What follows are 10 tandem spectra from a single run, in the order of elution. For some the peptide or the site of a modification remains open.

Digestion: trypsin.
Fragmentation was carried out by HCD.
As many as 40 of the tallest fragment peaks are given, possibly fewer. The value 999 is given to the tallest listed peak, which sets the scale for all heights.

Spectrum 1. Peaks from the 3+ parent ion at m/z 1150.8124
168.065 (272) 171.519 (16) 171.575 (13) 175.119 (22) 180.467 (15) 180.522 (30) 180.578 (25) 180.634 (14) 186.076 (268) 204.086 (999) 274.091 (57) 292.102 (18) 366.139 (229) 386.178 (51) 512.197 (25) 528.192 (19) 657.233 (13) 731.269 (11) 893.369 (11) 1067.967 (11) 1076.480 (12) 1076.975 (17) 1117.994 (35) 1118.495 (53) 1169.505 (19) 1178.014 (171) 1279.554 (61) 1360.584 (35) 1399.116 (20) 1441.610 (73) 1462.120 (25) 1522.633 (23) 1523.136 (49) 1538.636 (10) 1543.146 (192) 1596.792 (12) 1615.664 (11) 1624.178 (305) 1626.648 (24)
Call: no reliable match

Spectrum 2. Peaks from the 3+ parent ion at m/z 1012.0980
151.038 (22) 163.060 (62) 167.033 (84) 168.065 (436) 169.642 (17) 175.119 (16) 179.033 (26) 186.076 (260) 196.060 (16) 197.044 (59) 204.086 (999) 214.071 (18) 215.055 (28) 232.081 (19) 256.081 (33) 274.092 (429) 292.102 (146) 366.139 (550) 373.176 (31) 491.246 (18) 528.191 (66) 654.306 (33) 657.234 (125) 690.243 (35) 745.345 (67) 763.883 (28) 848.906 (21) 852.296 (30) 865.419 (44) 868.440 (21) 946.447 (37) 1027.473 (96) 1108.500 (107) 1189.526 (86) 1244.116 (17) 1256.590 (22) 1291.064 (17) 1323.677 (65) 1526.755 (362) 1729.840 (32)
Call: IVNETLYENTK carrying about 1711 Da of N-glycan of unsettled composition
Reliability: 90%
Also possible: none in contention
Assignments:
| m/z | ion |
|---|---|
| 204.086 | HexNAc oxonium |
| 366.139 | HexHexNAc oxonium |
| 168.065 | HexNAc-2H2O oxonium |
| 274.092 | NeuAc-H2O oxonium |
| 1526.755 | Y1 |
| 186.076 | HexNAc-H2O oxonium |
| 292.102 | NeuAc oxonium |
| 657.234 | HexHexNAcNeuAc oxonium |
| 1108.500 | Y5²⁺ |
| 1027.473 | Y4²⁺ |
| 528.191 | Hex2HexNAc oxonium |
| 1323.677 | Y0 |
| 865.419 | Y2²⁺ |
| 946.447 | Y3²⁺ |
| 654.306 | y(5) |
| 1729.840 | Y2 |
| 763.883 | Y1²⁺ |
| 868.440 | y(7) |
| 491.246 | y(4) |

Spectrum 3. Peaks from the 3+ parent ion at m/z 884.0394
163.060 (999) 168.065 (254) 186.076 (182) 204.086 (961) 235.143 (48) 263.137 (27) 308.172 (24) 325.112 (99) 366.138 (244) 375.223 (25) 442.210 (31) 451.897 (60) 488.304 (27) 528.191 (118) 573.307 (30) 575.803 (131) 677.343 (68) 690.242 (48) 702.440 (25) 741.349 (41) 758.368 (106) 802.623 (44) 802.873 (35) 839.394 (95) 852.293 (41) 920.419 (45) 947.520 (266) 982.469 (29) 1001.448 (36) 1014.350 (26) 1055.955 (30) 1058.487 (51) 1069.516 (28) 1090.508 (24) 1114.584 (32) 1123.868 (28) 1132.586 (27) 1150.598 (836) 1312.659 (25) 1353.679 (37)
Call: N(HexNAc2Hex8)MTLLVEK
Reliability: 90%
Also possible: none in contention
Assignments:
| m/z | ion |
|---|---|
| 204.086 | HexNAc oxonium |
| 1150.598 | Y1 |
| 947.520 | Y0 |
| 168.065 | HexNAc-2H2O oxonium |
| 366.138 | HexHexNAc oxonium |
| 186.076 | HexNAc-H2O oxonium |
| 575.803 | Y1²⁺ |
| 528.191 | Hex2HexNAc oxonium |
| 758.368 | Y3²⁺ |
| 839.394 | Y4²⁺ |
| 677.343 | Y2²⁺ |
| 451.897 | Y2³⁺ |
| 920.419 | Y5²⁺ |
| 1353.679 | Y2 |
| 442.210 | b(4)-H2O |
| 573.307 | b(5) |
| 488.304 | y(4) |
| 375.223 | y(3) |
| 702.440 | y(6) |

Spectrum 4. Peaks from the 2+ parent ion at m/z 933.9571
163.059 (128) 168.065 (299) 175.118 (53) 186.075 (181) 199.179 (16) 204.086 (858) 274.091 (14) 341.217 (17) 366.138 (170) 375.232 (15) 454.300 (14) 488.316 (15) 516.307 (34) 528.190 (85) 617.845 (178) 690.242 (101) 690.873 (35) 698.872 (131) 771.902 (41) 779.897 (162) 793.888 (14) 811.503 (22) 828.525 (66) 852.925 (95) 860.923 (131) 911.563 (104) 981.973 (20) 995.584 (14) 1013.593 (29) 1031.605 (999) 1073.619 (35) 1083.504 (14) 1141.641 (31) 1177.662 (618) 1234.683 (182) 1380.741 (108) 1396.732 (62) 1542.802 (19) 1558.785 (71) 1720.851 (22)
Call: LLN(HexNAc2Hex3Fuc1)LTVR
Reliability: 90%
Also possible: none in contention
Assignments:
| m/z | ion |
|---|---|
| 1031.605 | Y1 |
| 204.086 | HexNAc oxonium |
| 1177.662 | Y1+Fuc |
| 168.065 | HexNAc-2H2O oxonium |
| 1234.683 | Y2 |
| 186.075 | HexNAc-H2O oxonium |
| 617.845 | Y2²⁺ |
| 366.138 | HexHexNAc oxonium |
| 779.897 | Y4²⁺ |
| 860.923 | Y5²⁺ |
| 698.872 | Y3²⁺ |
| 1380.741 | Y2+Fuc |
| 528.190 | Hex2HexNAc oxonium |
| 1558.785 | Y4 |
| 828.525 | Y0 |
| 1396.732 | Y3 |
| 175.118 | y(1) |
| 690.873 | Y2+Fuc²⁺ |
| 516.307 | Y1²⁺ |
| 1720.851 | Y5 |
| 341.217 | b(3) |
| 199.179 | a(2) |
| 375.232 | y(3) |
| 488.316 | y(4) |
| 454.300 | b(4) |

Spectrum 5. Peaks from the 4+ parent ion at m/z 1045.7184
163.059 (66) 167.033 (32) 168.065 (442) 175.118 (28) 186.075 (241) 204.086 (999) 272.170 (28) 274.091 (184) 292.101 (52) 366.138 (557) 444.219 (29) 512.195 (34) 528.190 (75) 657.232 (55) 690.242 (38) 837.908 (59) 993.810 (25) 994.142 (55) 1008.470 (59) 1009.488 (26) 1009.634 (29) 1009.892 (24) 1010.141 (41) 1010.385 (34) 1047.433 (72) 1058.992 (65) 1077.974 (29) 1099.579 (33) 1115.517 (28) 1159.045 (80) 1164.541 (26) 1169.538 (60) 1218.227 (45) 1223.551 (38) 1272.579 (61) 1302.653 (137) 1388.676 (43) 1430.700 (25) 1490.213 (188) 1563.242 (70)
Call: FVNVTVTPEDQC(cam)RPNNVC(cam)TGVLTR carrying about 1404 Da of N-glycan of unsettled composition
Reliability: 90%
Also possible: none in contention
Assignments:
| m/z | ion |
|---|---|
| 204.086 | HexNAc oxonium |
| 366.138 | HexHexNAc oxonium |
| 168.065 | HexNAc-2H2O oxonium |
| 186.075 | HexNAc-H2O oxonium |
| 1490.213 | Y1²⁺ |
| 1159.045 | y(20)²⁺ |
| 528.190 | Hex2HexNAc oxonium |
| 1563.242 | Y1+Fuc²⁺ |
| 1058.992 | y(18)²⁺ |
| 1169.538 | Y4³⁺ |
| 1008.470 | y(17)²⁺ |
| 837.908 | y(14)²⁺ |
| 994.142 | Y1³⁺ isotope |
| 1388.676 | Y0²⁺ |
| 1223.551 | Y5³⁺ |
| 512.195 | HexHexNAcFuc oxonium |
| 175.118 | y(1) |
| 1115.517 | Y3³⁺ |
| 993.810 | Y1³⁺ |

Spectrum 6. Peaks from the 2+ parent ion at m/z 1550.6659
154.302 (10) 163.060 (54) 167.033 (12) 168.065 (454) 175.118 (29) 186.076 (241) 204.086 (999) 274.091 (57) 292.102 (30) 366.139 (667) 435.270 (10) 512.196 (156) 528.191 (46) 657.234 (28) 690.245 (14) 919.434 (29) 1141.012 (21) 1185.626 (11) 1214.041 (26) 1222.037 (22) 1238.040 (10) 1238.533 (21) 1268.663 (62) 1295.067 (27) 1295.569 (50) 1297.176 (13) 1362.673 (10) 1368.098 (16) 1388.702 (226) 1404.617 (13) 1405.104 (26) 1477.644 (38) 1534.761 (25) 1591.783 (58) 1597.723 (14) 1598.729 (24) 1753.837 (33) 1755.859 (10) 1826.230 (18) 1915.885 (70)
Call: SYNVTSVLFR, glycosylated (about 1915 Da of glycan, composition uncertain)
Reliability: 90%
Also possible: none in contention
Assignments:
| m/z | ion |
|---|---|
| 204.086 | HexNAc oxonium |
| 366.139 | HexHexNAc oxonium |
| 168.065 | HexNAc-2H2O oxonium |
| 186.076 | HexNAc-H2O oxonium |
| 1388.702 | Y1 |
| 512.196 | HexHexNAcFuc oxonium |
| 1915.885 | Y4 |
| 1591.783 | Y2 |
| 528.191 | Hex2HexNAc oxonium |
| 1753.837 | Y3 |
| 175.118 | y(1) |
| 1534.761 | Y1+Fuc |
| 1185.626 | Y0 |
| 435.270 | y(3) |

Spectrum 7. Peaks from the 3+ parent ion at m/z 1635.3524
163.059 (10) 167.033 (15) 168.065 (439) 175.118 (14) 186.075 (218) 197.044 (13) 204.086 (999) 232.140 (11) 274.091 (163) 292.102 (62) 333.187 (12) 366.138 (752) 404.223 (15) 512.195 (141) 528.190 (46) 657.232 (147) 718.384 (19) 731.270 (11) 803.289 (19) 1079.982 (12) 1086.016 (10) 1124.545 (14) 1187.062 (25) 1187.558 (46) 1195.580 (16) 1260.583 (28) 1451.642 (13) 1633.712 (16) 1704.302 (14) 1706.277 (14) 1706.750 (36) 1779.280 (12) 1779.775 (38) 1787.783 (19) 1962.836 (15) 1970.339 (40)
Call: no confident match

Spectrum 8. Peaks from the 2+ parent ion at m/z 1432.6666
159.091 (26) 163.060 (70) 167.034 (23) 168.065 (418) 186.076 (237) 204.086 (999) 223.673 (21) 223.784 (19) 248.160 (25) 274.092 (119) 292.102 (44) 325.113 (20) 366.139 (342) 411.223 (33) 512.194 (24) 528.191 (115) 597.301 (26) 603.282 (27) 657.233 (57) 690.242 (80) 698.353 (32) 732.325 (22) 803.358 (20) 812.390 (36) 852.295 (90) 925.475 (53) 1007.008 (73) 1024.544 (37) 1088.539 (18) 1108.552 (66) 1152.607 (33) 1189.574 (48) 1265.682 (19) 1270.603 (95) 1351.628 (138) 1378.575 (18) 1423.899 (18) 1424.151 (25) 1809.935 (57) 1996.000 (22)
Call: LNDTTLQVLNTWYTK plus an N-glycan near 1054 Da; its composition is open
Reliability: 90%
Also possible: none in contention
Assignments:
| m/z | ion |
|---|---|
| 204.086 | HexNAc oxonium |
| 168.065 | HexNAc-2H2O oxonium |
| 366.139 | HexHexNAc oxonium |
| 186.076 | HexNAc-H2O oxonium |
| 1351.628 | Y5²⁺ |
| 528.191 | Hex2HexNAc oxonium |
| 1270.603 | Y4²⁺ |
| 1007.008 | Y1²⁺ |
| 1108.552 | Y2²⁺ |
| 1809.935 | Y0 |
| 925.475 | y(7) |
| 1189.574 | Y3²⁺ |
| 1024.544 | y(8) |
| 812.390 | y(6) |
| 1152.607 | y(9) |
| 411.223 | y(3) |
| 698.353 | y(5) |
| 159.091 | imm. W |
| 597.301 | y(4) |
| 248.160 | y(2) |
| 1265.682 | y(10) |

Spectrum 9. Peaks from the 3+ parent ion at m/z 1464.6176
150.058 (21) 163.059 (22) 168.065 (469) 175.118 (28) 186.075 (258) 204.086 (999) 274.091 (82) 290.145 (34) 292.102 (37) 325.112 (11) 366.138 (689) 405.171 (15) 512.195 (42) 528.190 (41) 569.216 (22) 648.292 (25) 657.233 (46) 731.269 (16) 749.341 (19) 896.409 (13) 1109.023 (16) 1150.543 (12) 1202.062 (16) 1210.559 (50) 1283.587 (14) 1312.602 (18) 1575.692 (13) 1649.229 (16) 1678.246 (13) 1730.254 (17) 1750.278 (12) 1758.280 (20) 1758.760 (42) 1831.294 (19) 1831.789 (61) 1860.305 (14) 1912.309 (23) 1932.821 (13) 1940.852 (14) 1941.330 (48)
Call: SLGSGGSVSQLFSNFTGSVDDR carrying about 2175 Da of N-glycan of unsettled composition
Reliability: 90%
Also possible: none in contention
Assignments:
| m/z | ion |
|---|---|
| 204.086 | HexNAc oxonium |
| 366.138 | HexHexNAc oxonium |
| 168.065 | HexNAc-2H2O oxonium |
| 186.075 | HexNAc-H2O oxonium |
| 1210.559 | Y1²⁺ |
| 512.195 | HexHexNAcFuc oxonium |
| 528.190 | Hex2HexNAc oxonium |
| 290.145 | y(2) |
| 175.118 | y(1) |
| 648.292 | y(6) |
| 749.341 | y(7) |
| 1109.023 | Y0²⁺ |
| 405.171 | y(3) |
| 1283.587 | Y1+Fuc²⁺ |
| 896.409 | y(8) |

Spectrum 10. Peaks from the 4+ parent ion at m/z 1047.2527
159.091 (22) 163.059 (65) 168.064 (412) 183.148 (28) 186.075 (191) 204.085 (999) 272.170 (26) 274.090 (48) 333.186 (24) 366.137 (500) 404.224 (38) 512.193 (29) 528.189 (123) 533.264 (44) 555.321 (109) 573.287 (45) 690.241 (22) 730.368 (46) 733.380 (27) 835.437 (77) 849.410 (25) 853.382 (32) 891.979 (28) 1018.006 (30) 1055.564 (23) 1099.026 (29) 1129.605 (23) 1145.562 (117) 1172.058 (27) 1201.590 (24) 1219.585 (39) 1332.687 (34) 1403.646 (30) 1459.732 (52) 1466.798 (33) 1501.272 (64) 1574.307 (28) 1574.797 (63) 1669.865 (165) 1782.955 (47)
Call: EANLTSSVTILPLPLQNATVEAGTR carrying about 1591 Da of N-glycan of unsettled composition
Reliability: 90%
Also possible: none in contention
Assignments:
| m/z | ion |
|---|---|
| 204.085 | HexNAc oxonium |
| 366.137 | HexHexNAc oxonium |
| 168.064 | HexNAc-2H2O oxonium |
| 186.075 | HexNAc-H2O oxonium |
| 528.189 | Hex2HexNAc oxonium |
| 1501.272 | Y2²⁺ |
| 1574.797 | Y2+Fuc²⁺ isotope |
| 533.264 | y(5) |
| 404.224 | y(4) |
| 1466.798 | y(14) |
| 512.193 | HexHexNAcFuc oxonium |
| 1574.307 | Y2+Fuc²⁺ |
| 733.380 | y(7) |
| 333.186 | y(3) |
| 1129.605 | b(11) |